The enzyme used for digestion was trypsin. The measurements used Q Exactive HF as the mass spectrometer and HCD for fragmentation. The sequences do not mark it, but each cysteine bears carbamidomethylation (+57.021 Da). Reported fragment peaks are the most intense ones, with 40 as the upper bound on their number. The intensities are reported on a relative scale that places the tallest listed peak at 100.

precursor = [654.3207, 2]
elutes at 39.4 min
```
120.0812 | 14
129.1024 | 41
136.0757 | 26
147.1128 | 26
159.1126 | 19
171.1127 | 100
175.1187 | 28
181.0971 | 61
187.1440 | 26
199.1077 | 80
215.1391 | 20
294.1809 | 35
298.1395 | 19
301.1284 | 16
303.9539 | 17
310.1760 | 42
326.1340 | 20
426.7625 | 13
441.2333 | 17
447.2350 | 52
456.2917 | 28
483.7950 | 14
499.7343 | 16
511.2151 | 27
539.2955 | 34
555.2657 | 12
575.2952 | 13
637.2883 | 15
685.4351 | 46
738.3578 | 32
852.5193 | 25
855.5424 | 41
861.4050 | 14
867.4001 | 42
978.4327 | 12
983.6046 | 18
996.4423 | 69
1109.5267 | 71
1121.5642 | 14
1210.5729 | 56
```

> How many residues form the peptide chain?
The peptide is 10 residues long.

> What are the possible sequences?
PTLEEYQHYK
Conf.: very strong, 99%

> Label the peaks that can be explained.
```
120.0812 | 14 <unknown>
129.1024 | 41 <y1-H2O>
136.0757 | 26 <imm(Y)>
147.1128 | 26 <y1>
159.1126 | 19 <unknown>
171.1127 | 100 <a2>
175.1187 | 28 <unknown>
181.0971 | 61 <b2-H2O>
187.1440 | 26 <int. TL-CO>
199.1077 | 80 <b2>
215.1391 | 20 <int. TL>
294.1809 | 35 <b3-H2O>
298.1395 | 19 <unknown>
301.1284 | 16 <int. HY>
303.9539 | 17 <unknown>
310.1760 | 42 <y2>
326.1340 | 20 <unknown>
426.7625 | 13 <unknown>
441.2333 | 17 <b4>
447.2350 | 52 <y3>
456.2917 | 28 <unknown>
483.7950 | 14 <unknown>
499.7343 | 16 <b8^2>
511.2151 | 27 <unknown>
539.2955 | 34 <unknown>
555.2657 | 12 <y8^2>
575.2952 | 13 <y4>
637.2883 | 15 <unknown>
685.4351 | 46 <unknown>
738.3578 | 32 <y5>
852.5193 | 25 <unknown>
855.5424 | 41 <unknown>
861.4050 | 14 <b7>
867.4001 | 42 <y6>
978.4327 | 12 <y7-H2O>
983.6046 | 18 <unknown>
996.4423 | 69 <y7>
1109.5267 | 71 <y8>
1121.5642 | 14 <unknown>
1210.5729 | 56 <y9>
```

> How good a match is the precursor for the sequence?
Error +5.7 ppm vs. calculated m/z 654.3170.

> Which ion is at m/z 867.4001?
The identity of the m/z 867.4001 peak is y6: the last 6 residues (EYQHYK), charge 1+.

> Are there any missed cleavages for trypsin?
Zero missed sites.